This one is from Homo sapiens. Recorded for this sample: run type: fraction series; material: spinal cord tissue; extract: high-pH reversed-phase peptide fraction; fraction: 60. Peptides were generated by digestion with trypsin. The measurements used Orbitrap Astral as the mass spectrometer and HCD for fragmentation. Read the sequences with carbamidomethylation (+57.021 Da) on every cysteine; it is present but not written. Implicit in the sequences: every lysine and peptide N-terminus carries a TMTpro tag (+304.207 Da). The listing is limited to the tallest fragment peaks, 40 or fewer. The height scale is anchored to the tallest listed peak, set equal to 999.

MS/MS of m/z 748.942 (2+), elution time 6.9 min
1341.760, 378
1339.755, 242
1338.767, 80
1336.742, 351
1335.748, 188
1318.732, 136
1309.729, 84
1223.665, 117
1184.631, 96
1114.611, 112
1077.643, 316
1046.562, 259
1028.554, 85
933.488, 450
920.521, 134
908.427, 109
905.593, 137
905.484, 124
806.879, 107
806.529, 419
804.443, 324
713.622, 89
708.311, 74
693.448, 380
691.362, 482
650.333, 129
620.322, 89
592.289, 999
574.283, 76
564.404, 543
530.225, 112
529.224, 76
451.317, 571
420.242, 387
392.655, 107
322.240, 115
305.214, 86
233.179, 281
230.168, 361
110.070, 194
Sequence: N[+0.9840]GDVIELK, very high
Elemental formula: C54[13C]14H115N11[15N]4O21 | Intensity explained: 60% | Protein match: Tyrosine-protein phosphatase non-receptor type 11 (PTPN11, Q06124) | Neutral mass: 1495.869 Da
What each peak is: intact tag (305.21) | b1 (420.24) | y1 (451.32) | y2 (564.40) | b3-H2O (574.28) | b3 (592.29) | b4 (691.36) | y3 (693.45) | b5 (804.44) | y4 (806.53) | a6 (905.48) | y5 (905.59) | b6 (933.49) | b7-H2O (1028.55) | b7 (1046.56) | y7 (1077.64)